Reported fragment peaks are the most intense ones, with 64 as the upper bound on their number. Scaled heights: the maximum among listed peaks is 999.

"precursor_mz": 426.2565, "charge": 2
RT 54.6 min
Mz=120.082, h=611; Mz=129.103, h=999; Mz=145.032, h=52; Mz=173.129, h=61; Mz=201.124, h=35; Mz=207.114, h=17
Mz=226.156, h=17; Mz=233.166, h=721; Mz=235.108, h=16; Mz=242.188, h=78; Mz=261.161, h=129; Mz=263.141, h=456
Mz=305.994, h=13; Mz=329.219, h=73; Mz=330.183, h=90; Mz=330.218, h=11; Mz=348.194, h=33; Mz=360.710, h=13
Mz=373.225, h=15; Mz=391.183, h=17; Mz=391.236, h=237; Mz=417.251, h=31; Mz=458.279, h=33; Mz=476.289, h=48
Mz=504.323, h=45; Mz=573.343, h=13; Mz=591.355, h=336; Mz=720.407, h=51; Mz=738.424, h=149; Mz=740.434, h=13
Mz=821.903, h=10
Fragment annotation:
mz,ion
263.141,y2+
391.236,y3+
504.323,y4+
591.355,y5+
738.424,y6+
261.161,b2+
348.194,b3+
373.225,y3-H2O+
573.343,y5-H2O+
720.407,y6-H2O+
360.710,y6-H2O++
330.183,b3-H2O+
233.166,a2+
417.251,p-H2O++
173.129,internal-SI-CO
201.124,internal-SI
207.114,internal-FS-CO
226.156,internal-KP
235.108,internal-FS
242.188,internal-IK
329.219,internal-SIK
476.289,internal-FSIK
120.082,F immonium
Sequence: LFSIKPF
P(correct): 99%
Could also be: n/a
Formula: C44H66N8O9 | Bond coverage: 5 of 6 | Organism: Homo sapiens | Residues whose order the peaks leave open: P6-F7

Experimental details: Sample origin: Homo sapiens. Peptides were fragmented with HCD.